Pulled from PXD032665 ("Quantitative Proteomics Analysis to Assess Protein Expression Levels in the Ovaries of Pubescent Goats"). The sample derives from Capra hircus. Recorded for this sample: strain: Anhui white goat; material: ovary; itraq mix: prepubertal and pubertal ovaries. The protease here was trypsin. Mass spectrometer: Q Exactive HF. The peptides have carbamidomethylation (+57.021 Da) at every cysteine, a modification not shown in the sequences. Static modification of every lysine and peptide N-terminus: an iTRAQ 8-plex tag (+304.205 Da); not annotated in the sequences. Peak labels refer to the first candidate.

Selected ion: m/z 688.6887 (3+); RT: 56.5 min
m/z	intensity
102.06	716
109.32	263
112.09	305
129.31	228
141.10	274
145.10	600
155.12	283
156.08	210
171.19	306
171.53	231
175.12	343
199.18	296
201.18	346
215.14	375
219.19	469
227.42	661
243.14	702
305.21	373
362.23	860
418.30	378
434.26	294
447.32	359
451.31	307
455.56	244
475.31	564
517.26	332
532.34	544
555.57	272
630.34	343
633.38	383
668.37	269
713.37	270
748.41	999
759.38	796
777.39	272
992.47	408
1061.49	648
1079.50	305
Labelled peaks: imm. E 102.06, imm. R-NH3 112.09, y_1 175.12, internal-IE 243.14, whole tag 305.21, b_1 362.23, a_2 447.32, b_2 475.31, y_4 517.26, b_3 532.34, y_5 630.34, b_4 633.38, b_5 748.41, y_6 759.38, b_7 992.47, b_8-H2O 1061.49, b_8 1079.50
Top candidate: GLGTDEDSLIEIICS[Dehydrated]R (fairly high)
Elemental formula: C80[13C]7H146N23[15N]O31S; Monoisotopic mass: 2063.0512 Da; Matched intensity: 57%; Bond coverage: 11 of 15; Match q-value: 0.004; Neutral mass: 2063.044 Da; Order not fixed by the main ion series: E6-D7, I13-S15